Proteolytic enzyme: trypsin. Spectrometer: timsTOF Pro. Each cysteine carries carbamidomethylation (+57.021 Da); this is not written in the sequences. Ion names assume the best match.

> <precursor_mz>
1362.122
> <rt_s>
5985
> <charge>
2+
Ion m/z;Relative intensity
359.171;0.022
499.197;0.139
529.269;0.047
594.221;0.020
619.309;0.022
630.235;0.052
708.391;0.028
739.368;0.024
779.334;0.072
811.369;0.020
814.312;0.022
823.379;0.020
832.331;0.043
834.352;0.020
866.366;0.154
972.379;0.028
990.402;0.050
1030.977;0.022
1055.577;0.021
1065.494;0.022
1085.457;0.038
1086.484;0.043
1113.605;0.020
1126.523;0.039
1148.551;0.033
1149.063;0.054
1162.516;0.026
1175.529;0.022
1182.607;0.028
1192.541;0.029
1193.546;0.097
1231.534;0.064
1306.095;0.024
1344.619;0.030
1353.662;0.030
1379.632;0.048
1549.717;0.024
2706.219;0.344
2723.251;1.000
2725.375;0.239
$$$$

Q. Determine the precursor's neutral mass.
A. It comes to 2722.229 Da, via (m/z − 1.00728) × 2.

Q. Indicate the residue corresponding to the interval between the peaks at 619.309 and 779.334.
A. The spacing of 160.025 matches cysteine (C) with carbamidomethylation, whose residue mass is 160.031.

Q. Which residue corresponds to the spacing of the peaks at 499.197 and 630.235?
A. Gap of 131.038 observed, consistent with residue mass 131.040 for methionine (M).

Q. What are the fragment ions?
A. {"619.309": "y5", "779.334": "y6", "866.366": "y7", "1193.546": "y10", "1379.632": "y11", "1549.717": "y13", "1148.551": "y21++", "499.197": "b5", "630.235": "b6", "832.331": "b8", "990.402": "b10", "1231.534": "b13", "1344.619": "b14", "1175.529": "y10-H2O", "814.312": "b8-H2O", "972.379": "b10-H2O", "2723.251": "parent", "1149.063": "y21++ isotope"}

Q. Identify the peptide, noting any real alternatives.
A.
  (-17.03)-QGCVAMTTGTLAGLWDVLSCTNQEK	secure, 99%